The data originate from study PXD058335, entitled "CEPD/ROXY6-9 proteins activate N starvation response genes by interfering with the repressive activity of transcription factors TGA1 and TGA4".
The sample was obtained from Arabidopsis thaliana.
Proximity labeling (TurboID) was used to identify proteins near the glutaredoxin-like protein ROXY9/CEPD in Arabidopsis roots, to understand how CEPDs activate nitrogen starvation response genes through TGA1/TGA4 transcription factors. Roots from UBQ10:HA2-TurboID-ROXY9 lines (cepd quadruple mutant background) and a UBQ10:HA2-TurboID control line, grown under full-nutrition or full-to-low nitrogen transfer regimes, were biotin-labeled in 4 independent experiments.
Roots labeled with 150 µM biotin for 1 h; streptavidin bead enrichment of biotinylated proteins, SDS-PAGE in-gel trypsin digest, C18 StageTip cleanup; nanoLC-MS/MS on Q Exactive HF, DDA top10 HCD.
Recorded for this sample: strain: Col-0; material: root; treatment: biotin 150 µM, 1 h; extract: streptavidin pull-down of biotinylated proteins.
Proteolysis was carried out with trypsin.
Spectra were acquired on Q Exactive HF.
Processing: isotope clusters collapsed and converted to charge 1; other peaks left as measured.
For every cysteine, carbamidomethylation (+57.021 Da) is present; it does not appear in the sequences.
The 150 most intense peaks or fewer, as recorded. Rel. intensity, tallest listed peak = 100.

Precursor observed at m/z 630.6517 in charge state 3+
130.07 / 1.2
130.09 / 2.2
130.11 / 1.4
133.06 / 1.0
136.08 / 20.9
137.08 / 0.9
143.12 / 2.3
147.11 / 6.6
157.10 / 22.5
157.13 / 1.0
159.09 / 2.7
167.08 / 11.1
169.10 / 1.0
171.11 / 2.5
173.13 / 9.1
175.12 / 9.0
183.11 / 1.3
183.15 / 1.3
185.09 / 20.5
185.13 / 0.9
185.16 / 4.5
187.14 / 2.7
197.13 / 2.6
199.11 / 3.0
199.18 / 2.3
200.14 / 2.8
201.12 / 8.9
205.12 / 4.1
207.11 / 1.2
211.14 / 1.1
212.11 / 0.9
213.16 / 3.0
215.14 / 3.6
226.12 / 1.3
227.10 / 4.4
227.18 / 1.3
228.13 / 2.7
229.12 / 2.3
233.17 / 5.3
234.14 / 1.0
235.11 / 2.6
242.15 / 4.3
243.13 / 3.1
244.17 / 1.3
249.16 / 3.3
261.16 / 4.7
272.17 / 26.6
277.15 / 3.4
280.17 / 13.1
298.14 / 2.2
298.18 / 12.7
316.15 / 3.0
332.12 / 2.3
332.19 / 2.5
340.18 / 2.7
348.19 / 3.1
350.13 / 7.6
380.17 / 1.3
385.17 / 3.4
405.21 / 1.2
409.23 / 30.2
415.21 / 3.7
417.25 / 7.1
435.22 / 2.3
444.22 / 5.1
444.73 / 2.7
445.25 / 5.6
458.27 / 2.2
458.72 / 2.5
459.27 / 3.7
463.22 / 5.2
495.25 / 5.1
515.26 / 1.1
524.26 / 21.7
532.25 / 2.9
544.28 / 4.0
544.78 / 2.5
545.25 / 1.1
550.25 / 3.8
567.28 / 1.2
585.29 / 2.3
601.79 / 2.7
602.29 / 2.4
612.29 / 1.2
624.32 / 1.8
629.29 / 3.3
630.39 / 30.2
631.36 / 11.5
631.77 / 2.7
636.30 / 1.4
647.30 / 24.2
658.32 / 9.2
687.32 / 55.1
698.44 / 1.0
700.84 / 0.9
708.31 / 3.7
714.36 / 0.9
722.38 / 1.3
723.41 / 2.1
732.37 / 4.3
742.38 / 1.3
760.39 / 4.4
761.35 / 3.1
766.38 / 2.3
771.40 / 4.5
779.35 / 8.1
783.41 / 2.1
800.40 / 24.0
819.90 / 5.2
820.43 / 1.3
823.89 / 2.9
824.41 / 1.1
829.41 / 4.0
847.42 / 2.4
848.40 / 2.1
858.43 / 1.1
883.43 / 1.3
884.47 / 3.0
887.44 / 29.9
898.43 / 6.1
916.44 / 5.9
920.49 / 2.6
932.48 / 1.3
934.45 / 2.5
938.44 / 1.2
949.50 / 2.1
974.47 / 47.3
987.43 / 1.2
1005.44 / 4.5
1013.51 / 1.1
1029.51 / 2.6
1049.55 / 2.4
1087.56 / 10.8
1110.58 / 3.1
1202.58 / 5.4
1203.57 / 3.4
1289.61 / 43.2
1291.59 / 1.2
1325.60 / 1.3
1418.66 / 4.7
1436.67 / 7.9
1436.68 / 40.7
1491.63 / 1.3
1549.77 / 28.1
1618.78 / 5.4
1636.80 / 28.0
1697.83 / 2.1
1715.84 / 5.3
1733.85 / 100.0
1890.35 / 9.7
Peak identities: 175.12 y1+ +R, 272.17 y2+ +P, 409.23 y3+ +H, 205.12 y3++, 524.26 y4+ +D, 687.32 y5+ +Y, 800.40 y6+ +L, 887.44 y7+ +S, 444.22 y7++, 974.47 y8+ +S, 1087.56 y9+ +L, 544.28 y9++, 1202.58 y10+ +D, 601.79 y10++, 1289.61 y11+ +S, 1436.68 y12+ +F, 1549.77 y13+ +L, 1636.80 y14+ +S, 1733.85 y15+ +P, 157.10 b2+ +GV, 1618.78 b15+, 1715.84 b16+ +P, 636.30 y11-H2O++, 1418.66 y12-H2O+, 766.38 y13-H2O++, 1697.83 b16-H2O+, 167.08 int PS-H2O, 173.13 int SL-CO, 183.11 int SL-H2O, 185.09 int PS, 197.13 int VP, 201.12 int SL, 229.12 int DL, 233.17 int LF-CO, 249.16 int LY-CO, 261.16 int LF, 277.15 int LY, 280.17 int PSL-H2O, 298.14 int SDL-H2O, 298.18 int PSL, 316.15 int SDL, 332.12 int FSD-H2O, 348.19 int SLF, 350.13 int FSD, 435.22 int SLFS, 445.25 int PSLF, 463.22 int LFSD, 647.30 int PSLFSD, 136.08 immonium Y, 137.08 immonium Y iso1
Proposed sequence: GVPSLFSDLSSLYDHPR - high, 99%
Mods: none | Molecular formula: C85H128N22O27 | Calculated mass: 1888.9319 Da | Cleavages seen: 15 of 16 | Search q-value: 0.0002